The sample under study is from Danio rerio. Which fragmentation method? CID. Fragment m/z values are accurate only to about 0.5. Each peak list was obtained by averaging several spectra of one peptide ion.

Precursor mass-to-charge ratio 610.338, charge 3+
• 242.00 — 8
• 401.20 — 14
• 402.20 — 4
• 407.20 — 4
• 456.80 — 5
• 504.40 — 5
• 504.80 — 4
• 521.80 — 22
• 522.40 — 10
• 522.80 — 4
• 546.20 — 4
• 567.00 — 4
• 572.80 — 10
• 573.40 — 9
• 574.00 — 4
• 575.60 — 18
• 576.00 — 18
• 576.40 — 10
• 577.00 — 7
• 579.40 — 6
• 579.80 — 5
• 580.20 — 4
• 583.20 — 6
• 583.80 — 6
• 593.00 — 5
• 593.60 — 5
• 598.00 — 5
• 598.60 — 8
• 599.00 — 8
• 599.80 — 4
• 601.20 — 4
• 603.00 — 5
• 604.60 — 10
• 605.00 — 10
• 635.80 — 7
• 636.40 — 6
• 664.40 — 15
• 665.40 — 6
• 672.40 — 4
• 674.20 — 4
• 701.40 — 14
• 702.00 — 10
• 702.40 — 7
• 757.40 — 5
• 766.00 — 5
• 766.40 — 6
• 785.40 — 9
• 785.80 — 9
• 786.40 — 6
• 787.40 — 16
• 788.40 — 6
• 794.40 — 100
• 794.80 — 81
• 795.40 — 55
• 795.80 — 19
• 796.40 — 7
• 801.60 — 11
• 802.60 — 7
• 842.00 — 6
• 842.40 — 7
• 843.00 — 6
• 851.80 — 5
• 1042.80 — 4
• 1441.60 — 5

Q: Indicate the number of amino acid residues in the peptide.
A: Its length is 16 residues.

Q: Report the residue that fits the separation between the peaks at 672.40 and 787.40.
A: The gap comes to 115.00. The residue that fits is aspartate (D), residue mass 115.03.

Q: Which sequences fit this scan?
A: LKGEMLDLQHGSLFLK, near certain, 99%

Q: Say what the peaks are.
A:
ion	m/z
y14 2+	794.40
y9 2+	521.80
b7	787.40
y6	664.40
y12 2+	701.40
y7 2+	401.20
y7	801.60
p-H2O 3+	604.60
y15 3+	572.80
b14 2+ or y14-H2O 2+	785.40
y7 isotope	802.60
y11 2+	635.80
b15 2+	842.00
y10 2+	579.40
y6 isotope	665.40
b7 isotope	788.40
y13 2+	766.00
b6	672.40
y9	1042.80
y3	407.20

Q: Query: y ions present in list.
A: y3, y6, y7, y9, y10, y11, y12, y13, y14 and y15.